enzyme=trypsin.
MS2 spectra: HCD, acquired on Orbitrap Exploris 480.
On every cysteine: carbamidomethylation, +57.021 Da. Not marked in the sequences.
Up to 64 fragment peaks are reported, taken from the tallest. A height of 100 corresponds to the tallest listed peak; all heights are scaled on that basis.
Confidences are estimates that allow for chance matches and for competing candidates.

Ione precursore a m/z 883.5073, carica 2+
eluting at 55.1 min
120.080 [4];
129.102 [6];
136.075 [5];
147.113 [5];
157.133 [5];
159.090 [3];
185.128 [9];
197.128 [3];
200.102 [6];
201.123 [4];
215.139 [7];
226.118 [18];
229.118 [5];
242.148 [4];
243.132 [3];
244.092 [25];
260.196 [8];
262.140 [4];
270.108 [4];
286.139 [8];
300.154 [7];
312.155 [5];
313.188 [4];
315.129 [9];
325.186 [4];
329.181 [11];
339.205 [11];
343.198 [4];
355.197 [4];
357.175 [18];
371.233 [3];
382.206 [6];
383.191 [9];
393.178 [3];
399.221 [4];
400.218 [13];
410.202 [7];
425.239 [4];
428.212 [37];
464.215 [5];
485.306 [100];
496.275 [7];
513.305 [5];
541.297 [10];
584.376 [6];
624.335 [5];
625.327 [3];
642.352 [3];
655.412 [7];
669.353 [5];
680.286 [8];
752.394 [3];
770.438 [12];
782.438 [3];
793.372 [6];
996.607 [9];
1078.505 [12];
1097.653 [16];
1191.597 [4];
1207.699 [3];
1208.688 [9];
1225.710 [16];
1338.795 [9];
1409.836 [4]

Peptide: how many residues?
17 residues long.

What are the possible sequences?
AGDLAIQTLIDAVPQIK [99%]

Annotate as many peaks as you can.
147.113  y1 +K
260.196  y2 +I
485.306  y4 +PQ
584.376  y5 +V
655.412  y6 +A
770.438  y7 +D
996.607  y9 +LI
1097.653  y10 +T
1225.710  y11 +Q
1338.795  y12 +I
1409.836  y13 +A
244.092  b3 +AGD
357.175  b4 +L
428.212  b5 +A
541.297  b6 +I
669.353  b7 +Q
129.102  y1-H2O
1207.699  y11-H2O
1208.688  y11-NH3
410.202  b5-H2O
752.394  b8-H2O
329.181  a4
400.218  a5
513.305  a6
157.133  internal-LA-CO
185.128  internal-LA
197.128  internal-VP
201.123  internal-DL-CO
215.139  internal-TL
226.118  internal-PQ
229.118  internal-DL
242.148  internal-IQ
286.139  internal-GDL
300.154  internal-DLA
313.188  internal-AIQ
325.186  internal-VPQ
339.205  internal-PQI
343.198  internal-IQT
383.191  internal-DAVP
399.221  internal-IDAV

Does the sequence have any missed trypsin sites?
Missed sites: 0.

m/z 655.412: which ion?
For m/z 655.412, the assignment is y6: the last 6 residues (AVPQIK), charge 1+.

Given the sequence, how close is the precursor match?
Referenced to the computed m/z of 883.5066, the error is +0.8 ppm.